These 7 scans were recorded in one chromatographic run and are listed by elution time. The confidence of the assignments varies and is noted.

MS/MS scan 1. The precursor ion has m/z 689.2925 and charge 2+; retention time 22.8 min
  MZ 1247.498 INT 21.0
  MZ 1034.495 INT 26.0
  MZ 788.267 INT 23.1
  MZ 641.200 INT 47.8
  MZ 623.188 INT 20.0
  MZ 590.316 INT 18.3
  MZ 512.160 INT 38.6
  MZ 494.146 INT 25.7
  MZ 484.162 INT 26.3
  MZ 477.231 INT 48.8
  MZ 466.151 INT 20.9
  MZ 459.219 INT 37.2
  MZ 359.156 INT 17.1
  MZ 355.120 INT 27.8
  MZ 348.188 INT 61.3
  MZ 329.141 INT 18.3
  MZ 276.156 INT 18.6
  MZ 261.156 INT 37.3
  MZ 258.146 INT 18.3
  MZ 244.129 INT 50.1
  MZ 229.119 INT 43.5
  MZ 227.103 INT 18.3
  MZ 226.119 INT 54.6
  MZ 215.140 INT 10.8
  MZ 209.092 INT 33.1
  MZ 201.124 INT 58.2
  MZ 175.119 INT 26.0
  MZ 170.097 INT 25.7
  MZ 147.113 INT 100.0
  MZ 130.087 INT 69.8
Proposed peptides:
#1 KDDEEFIESNK with an aluminium ion in place of three protons (+23.958 Da) (unlocalised): 90%
Assignments: 147.11 = y1; 261.16 = y2; 348.19 = y3; 477.23 = y4; 590.32 = y5; 244.13 = b2; 359.16 = b3; 512.16 = b4; 641.20 = b5; 788.27 = b6; 130.09 = y1-NH3; 459.22 = y4-H2O; 226.12 = b2-H2O; 227.10 = b2-NH3; 494.15 = b4-H2O; 623.19 = b5-H2O; 484.16 = a4

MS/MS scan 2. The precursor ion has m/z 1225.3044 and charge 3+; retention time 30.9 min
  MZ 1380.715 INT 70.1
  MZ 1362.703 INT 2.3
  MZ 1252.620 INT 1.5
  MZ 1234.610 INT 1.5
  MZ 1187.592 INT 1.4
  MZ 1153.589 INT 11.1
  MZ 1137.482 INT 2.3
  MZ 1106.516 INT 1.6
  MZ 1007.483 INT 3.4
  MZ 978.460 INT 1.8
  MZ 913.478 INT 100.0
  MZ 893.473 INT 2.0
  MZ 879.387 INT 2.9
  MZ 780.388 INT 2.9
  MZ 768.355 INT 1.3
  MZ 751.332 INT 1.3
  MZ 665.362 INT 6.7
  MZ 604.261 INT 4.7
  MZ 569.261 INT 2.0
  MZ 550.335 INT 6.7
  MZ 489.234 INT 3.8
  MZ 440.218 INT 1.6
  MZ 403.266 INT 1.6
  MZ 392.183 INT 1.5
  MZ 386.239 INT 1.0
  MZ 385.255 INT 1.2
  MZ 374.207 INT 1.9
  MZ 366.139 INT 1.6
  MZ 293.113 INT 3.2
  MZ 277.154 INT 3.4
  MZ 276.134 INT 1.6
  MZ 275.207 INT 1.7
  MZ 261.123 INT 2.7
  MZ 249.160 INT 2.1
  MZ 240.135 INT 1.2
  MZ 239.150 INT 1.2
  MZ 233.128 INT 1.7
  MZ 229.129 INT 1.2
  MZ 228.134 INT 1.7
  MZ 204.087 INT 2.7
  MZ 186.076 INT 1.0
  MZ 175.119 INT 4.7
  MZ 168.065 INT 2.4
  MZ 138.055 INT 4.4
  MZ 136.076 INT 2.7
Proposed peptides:
#1 LPDGERGWVLGLAQGAGTSSPQAVPVTLLGPRAC[Carbamidomethyl]SR: 35%
#2 other: 65%
Assignments: 175.12 = y1

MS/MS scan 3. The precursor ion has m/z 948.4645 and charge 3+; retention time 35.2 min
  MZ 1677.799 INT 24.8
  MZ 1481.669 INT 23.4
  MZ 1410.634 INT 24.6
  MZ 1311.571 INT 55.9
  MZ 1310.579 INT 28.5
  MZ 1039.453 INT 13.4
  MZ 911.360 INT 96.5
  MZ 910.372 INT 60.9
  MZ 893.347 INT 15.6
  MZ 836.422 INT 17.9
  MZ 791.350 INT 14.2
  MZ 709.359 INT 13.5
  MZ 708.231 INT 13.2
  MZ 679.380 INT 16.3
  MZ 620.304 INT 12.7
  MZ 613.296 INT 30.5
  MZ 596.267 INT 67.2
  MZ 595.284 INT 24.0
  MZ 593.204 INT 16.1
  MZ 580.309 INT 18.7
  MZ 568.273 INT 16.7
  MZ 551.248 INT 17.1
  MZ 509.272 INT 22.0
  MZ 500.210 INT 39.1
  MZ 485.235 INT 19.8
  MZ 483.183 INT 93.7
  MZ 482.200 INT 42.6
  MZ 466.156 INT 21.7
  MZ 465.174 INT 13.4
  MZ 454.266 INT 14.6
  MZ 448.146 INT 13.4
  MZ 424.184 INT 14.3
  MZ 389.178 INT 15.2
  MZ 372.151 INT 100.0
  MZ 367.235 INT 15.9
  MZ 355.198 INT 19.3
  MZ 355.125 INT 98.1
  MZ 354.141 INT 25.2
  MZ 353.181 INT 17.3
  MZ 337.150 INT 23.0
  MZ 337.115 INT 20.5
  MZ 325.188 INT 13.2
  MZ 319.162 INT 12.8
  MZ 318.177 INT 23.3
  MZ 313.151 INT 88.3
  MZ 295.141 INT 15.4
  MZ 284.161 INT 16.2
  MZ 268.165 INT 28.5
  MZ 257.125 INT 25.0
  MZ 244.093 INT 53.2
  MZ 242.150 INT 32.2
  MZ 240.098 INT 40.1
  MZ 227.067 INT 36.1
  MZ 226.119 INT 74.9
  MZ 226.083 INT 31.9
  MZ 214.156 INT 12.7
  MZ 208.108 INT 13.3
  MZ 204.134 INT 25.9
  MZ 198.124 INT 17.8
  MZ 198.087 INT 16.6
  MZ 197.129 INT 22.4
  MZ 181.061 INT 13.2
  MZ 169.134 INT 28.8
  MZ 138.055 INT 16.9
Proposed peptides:
#1 QDQQIIQPQSPVAVGQSKPGC[Carbamidomethyl]YDN[Deamidated]GK: 90%
Assignments: 204.13 = y2; 319.16 = y3; 911.36 = y8; 1039.45 = y9; 1311.57 = y12; 1410.63 = y13; 1481.67 = y14; 1677.80 = y16; 244.09 = b2; 372.15 = b3; 500.21 = b4; 613.30 = b5; 893.35 = y8-H2O; 226.08 = b2-H2O; 227.07 = b2-NH3; 354.14 = b3-H2O; 355.13 = b3-NH3; 482.20 = b4-H2O; 483.18 = b4-NH3; 595.28 = b5-H2O; 596.27 = b5-NH3; 709.36 = b6-NH3; 836.42 = b7-H2O; 169.13 = PV-CO internal; 197.13 = PV internal; 198.12 = QP-CO internal; 214.16 = QI-CO internal; 226.12 = QP internal; 242.15 = QI internal; 257.13 = QQ internal; 268.17 = PVA internal; 284.16 = SPV internal; 295.14 = PQS-H2O internal; 313.15 = PQS internal; 355.20 = SPVA internal; 367.24 = PVAV internal; 485.24 = DQQI internal; 509.27 = PQSPV internal; 580.31 = PQSPVA internal; 593.20 = PGC[Carbamidomethyl]YD internal; 708.23 = PGC[Carbamidomethyl]YDN[Deamidated] internal

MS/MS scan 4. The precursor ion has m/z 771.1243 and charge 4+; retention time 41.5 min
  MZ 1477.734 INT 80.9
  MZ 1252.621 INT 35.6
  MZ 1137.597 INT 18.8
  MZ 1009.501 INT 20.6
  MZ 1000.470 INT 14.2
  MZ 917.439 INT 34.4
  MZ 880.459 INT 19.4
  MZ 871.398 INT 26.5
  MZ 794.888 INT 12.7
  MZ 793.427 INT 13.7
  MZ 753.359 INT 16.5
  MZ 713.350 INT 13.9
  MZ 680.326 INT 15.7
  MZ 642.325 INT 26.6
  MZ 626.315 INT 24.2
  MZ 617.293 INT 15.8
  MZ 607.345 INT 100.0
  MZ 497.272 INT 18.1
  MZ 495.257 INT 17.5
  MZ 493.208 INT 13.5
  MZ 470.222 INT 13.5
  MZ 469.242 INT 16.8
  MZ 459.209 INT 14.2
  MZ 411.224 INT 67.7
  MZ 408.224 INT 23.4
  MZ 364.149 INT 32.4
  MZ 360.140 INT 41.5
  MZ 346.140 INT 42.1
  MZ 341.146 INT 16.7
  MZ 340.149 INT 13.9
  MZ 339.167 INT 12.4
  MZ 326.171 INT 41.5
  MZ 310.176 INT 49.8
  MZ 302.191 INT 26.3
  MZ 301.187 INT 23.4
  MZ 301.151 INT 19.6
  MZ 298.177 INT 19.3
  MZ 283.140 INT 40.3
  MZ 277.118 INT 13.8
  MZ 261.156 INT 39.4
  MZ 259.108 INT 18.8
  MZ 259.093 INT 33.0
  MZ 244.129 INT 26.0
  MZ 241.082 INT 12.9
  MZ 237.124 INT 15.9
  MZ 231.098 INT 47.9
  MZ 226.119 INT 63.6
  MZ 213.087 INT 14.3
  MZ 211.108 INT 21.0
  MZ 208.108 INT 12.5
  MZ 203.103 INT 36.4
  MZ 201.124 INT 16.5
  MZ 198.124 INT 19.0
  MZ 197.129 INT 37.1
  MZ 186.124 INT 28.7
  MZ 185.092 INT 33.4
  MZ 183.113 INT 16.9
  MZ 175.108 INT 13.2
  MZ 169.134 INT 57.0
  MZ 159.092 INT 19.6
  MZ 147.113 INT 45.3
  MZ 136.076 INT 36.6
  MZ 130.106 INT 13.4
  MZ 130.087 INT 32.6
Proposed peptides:
#1 DGKPVESGFTTEEVQPQN[Deamidated]KESWPVTYK: 90%
#2 DGKPVESGFTTEEVQPQ[Deamidated]NKESWPVTYK: 5%
The fragments leave the site open.
Assignments, taking the likeliest candidate: 147.11 = y1; 310.18 = y2; 411.22 = y3; 607.35 = y5; 793.43 = y6; 880.46 = y7; 1009.50 = y8; 1137.60 = y9; 1252.62 = y10; 1477.73 = y12; 301.15 = b3; 497.27 = b5; 626.32 = b6; 713.35 = b7; 917.44 = b9; 130.09 = y1-NH3; 794.89 = y13-NH3(2+); 283.14 = b3-H2O; 1000.47 = b10-H2O; 169.13 = PV-CO internal; 175.11 = TT-CO internal; 183.11 = VT-H2O internal; 185.09 = TT-H2O internal; 186.12 = GK internal; 197.13 = PV internal; 198.12 = QP-CO internal; 201.12 = VT internal; 203.10 = TT internal; 213.09 = TE-H2O internal; 226.12 = QP internal; 231.10 = TE internal; 241.08 = EE-H2O internal; 244.13 = N[Deamidated]K internal; 259.09 = EE internal; 298.18 = PVT internal; 326.17 = PVE internal; 341.15 = PQN[Deamidated] internal; 360.14 = TEE internal; 459.21 = TEEV internal; 469.24 = PQN[Deamidated]K internal; 470.22 = PVESG internal; 617.29 = PVESGF internal; 136.08 = immonium Y; 159.09 = immonium W

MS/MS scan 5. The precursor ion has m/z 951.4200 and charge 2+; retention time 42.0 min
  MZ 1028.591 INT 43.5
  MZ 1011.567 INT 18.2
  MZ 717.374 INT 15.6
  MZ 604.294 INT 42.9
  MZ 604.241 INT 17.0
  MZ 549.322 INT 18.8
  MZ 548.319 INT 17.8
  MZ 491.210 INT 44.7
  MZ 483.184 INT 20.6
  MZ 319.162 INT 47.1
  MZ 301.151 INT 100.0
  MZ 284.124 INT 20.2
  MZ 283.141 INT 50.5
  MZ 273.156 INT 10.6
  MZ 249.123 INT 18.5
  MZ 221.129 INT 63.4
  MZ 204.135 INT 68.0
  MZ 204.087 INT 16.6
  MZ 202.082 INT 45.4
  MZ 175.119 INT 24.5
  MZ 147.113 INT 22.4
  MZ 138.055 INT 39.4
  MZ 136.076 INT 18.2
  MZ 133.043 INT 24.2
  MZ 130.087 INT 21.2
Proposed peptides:
#1 NSVVC[Carbamidomethyl]SC[Carbamidomethyl]ASGYILGDN[Deamidated]GK: 90%
Assignments: 147.11 = y1; 204.14 = y2; 319.16 = y3; 491.21 = y5; 604.29 = y6; 717.37 = y7; 202.08 = b2; 301.15 = b3; 130.09 = y1-NH3; 283.14 = b3-H2O; 284.12 = b3-NH3; 273.16 = a3; 133.04 = immonium C(cam); 136.08 = immonium Y

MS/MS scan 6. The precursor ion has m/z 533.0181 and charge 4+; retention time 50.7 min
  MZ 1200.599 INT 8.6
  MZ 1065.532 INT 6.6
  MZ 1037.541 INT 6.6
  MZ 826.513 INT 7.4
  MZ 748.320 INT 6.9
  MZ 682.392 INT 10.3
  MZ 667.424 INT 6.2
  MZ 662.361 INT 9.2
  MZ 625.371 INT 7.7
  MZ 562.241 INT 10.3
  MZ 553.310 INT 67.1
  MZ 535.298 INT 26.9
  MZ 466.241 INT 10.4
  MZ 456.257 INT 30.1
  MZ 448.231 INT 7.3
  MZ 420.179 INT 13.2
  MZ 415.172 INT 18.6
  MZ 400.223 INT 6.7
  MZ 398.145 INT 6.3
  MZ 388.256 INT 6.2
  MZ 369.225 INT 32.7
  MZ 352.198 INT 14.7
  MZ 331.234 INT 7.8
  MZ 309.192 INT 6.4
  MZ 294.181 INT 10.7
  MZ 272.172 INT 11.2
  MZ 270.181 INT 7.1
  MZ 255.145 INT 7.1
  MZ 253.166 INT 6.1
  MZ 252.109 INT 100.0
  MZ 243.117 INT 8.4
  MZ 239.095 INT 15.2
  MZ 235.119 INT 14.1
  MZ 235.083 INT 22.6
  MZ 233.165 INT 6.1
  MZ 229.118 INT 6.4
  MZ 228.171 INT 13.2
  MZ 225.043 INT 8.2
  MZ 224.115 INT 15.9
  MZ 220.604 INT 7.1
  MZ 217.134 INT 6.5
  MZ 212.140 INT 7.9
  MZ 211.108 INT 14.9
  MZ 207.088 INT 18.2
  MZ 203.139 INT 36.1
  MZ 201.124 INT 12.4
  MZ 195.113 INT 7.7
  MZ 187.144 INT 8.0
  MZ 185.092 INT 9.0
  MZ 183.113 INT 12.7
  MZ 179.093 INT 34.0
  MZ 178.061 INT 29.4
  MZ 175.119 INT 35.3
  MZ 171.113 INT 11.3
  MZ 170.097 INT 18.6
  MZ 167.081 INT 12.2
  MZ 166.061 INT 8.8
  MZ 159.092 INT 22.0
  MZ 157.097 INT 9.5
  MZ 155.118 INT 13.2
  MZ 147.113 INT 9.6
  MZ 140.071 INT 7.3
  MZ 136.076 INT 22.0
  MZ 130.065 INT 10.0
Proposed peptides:
#1 [Carbamidomethyl]-GHYFWMLRPFSPPSPPR: 70%
#2 other: 30%
Assignments: 175.12 = y1; 272.17 = y2; 369.23 = y3; 456.26 = y4; 553.31 = y5; 252.11 = b2; 415.17 = b3; 562.24 = b4; 748.32 = b5; 255.15 = y2-NH3; 352.20 = y3-NH3; 535.30 = y5-H2O; 224.12 = a2; 157.10 = SP-CO internal; 167.08 = SP-H2O internal; 185.09 = SP internal; 195.11 = PP internal; 136.08 = immonium Y; 159.09 = immonium W

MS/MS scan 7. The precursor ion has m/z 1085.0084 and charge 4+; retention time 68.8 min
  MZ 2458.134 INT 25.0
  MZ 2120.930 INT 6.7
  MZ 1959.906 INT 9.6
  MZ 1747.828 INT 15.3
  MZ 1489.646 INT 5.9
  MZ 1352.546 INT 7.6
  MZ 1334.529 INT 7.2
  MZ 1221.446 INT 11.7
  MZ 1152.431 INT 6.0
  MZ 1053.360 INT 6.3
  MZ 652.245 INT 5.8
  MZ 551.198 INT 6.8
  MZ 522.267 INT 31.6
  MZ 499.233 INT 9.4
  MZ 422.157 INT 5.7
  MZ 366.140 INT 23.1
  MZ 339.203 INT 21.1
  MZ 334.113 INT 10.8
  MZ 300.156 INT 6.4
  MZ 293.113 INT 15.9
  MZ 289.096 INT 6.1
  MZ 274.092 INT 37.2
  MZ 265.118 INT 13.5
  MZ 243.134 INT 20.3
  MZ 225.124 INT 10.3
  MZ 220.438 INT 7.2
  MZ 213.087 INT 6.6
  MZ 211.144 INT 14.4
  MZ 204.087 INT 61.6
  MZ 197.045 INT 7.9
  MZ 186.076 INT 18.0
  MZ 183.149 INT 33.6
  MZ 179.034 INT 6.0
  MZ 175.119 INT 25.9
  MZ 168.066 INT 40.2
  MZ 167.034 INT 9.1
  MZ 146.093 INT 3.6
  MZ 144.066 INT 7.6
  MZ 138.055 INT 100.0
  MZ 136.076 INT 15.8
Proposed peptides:
#1 YEEETGDNDVSLLELGLPIQC[Carbamidomethyl]PDAGLPVC[Carbamidomethyl]MPERDFAER at M+2: 90%
Assignments: 175.12 = y1; 522.27 = y4; 1747.83 = y15; 1959.91 = y17; 2458.13 = y21; 293.11 = b2; 422.16 = b3; 551.20 = b4; 652.25 = b5; 1053.36 = b9; 1152.43 = b10; 1352.55 = b12; 1489.65 = y12-NH3; 1221.45 = b11-H2O; 1334.53 = b12-H2O; 265.12 = a2; 300.16 = ELG internal; 339.20 = PIQ internal; 499.23 = PIQC[Carbamidomethyl] internal; 136.08 = immonium Y

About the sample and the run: Organism(s): Equus caballus. Enzyme used for proteolysis: trypsin. The peptides were measured on Q Exactive.